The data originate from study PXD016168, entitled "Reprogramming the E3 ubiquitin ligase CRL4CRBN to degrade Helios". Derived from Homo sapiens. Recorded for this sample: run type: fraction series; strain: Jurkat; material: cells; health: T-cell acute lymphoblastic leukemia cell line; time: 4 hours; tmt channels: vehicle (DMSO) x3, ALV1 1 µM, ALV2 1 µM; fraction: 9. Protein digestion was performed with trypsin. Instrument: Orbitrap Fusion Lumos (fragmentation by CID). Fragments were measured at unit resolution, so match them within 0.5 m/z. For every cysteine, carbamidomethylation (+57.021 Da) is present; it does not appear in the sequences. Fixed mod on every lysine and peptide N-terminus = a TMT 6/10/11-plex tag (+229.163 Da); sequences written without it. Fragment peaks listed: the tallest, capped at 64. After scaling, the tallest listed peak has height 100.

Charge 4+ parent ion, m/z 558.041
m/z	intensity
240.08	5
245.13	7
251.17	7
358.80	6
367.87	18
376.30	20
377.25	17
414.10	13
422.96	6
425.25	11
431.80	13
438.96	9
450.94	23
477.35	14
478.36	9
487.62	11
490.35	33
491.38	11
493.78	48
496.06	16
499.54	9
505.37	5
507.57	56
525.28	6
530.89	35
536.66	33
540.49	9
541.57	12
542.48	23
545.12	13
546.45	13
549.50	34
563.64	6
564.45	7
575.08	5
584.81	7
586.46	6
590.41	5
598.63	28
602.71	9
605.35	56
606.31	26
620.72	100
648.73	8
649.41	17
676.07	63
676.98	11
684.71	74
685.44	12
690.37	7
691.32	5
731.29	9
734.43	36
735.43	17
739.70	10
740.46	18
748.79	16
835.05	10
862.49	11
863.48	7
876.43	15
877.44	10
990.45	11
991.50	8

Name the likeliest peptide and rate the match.
FIDEQQILHWQHYSR, confident, 99%

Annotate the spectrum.
245.13 y2-NH3, 414.10 y9^3+, 425.25 y3, 438.96 y6^2+, 490.35 b2, 491.38 b2 13C, 499.54 y11^3+, 507.57 y7^2+, 542.48 y12^3+, 605.35 b3, 606.31 b3 13C, 620.72 y9^2+, 684.71 y10^2+, 690.37 y5, 734.43 b4, 735.43 b4 13C, 862.49 b5, 863.48 b5 13C, 876.43 y6, 877.44 y6 13C, 990.45 b6, 991.50 b6 13C